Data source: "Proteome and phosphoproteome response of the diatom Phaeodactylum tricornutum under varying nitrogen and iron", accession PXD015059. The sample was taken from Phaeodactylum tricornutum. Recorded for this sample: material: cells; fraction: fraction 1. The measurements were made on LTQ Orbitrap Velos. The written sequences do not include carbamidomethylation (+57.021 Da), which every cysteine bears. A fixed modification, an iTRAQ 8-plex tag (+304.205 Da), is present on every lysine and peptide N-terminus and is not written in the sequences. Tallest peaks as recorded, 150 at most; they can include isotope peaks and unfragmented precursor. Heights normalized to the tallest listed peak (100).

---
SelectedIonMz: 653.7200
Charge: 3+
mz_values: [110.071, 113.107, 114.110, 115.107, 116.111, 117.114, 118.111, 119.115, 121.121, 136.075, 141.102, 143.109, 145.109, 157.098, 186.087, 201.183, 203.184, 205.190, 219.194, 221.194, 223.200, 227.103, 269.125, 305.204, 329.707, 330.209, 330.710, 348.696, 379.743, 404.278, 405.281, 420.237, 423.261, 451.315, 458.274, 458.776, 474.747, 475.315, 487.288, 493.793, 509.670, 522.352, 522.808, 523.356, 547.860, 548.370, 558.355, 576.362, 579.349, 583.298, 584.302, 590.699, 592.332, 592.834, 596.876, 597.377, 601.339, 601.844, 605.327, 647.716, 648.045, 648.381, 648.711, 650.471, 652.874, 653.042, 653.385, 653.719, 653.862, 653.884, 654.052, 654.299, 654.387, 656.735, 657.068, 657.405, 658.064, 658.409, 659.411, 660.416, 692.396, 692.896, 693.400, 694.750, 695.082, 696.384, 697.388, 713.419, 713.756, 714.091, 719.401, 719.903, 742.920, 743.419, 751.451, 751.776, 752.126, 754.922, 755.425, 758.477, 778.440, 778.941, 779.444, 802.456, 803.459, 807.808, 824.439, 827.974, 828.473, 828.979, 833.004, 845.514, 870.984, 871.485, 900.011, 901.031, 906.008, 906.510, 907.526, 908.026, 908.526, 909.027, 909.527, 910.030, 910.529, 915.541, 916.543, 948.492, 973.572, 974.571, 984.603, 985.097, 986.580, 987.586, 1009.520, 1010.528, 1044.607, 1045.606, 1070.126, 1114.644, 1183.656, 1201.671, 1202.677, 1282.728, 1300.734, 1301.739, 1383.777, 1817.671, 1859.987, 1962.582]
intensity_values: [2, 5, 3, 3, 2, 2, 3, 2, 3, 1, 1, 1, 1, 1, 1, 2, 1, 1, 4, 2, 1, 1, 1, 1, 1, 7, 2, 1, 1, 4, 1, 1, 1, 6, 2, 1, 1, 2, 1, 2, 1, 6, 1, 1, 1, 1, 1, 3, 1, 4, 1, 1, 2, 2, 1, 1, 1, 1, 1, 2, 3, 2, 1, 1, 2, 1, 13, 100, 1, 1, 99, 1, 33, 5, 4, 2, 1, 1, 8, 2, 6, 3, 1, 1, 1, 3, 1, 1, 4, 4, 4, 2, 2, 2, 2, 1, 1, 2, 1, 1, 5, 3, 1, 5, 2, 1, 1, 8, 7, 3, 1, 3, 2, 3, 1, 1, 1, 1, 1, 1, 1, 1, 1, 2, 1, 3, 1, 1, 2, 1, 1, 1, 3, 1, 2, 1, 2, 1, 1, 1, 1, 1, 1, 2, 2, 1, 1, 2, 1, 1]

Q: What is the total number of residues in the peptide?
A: It has 13 residues.

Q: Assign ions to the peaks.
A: y1 (451.32), y2 (522.35), y3 (659.41), y3++ (330.21), y4 (758.48), y4++ (379.74), y5 (845.51), y5++ (423.26), y6 (973.57), y6++ (487.29), y7 (1044.61), y7++ (522.81), y8++ (579.35), y10 (1383.78), y10++ (692.40), y11++ (742.92), y12++ (778.44), b1 (404.28), b2 (475.32), b3 (576.36), b5 (802.46), b6 (915.54), b7 (986.58), b8 (1114.64), b9 (1201.67), b10 (1300.73), b11++ (719.40), b12++ (754.92), b3-H2O (558.36), b9-H2O (1183.66), b10-H2O (1282.73), a3 (548.37), precursor-H2O+++ (647.72), precursor+++ (653.72), internal PE (227.10), H immonium (110.07), reporter ion (113.11), reporter ion (114.11), reporter ion (115.11), reporter ion (116.11), reporter ion (117.11), reporter ion (118.11), reporter ion (119.12), reporter ion (121.12), y3++ M+1 (330.71), b1 M+1 (405.28), y2 M+1 (523.36), precursor-H2O+++ M+1 (648.05), precursor-H2O+++ M+2 (648.38), precursor-H2O+++ M+3 (648.71), precursor+++ M+1 (654.05), precursor+++ M+2 (654.39), y3 M+1 (660.42), y10++ M+1 (692.90), y10++ M+2 (693.40), b11++ M+1 (719.90), y11++ M+1 (743.42), b12++ M+1 (755.43), y12++ M+1 (778.94), y12++ M+2 (779.44), b5 M+1 (803.46), b6 M+1 (916.54), y6 M+1 (974.57), b7 M+1 (987.59), y7 M+1 (1045.61), b9 M+1 (1202.68), b10 M+1 (1301.74)

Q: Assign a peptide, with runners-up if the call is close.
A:
1. VATPEIAQSVHAK (99%)

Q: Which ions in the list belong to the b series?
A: b1, b2, b3, b5, b6, b7, b8, b9, b10, b11 and b12.

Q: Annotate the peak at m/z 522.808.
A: The ion y7++ accounts for m/z 522.808: the last 7 residues (AQSVHAK), charge 2+.

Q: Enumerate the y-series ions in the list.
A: y1, y2, y3, y4, y5, y6, y7, y8, y10, y11 and y12.

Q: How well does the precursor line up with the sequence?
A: The theoretical value, m/z 653.7210, yields a relative error of -1.5 ppm.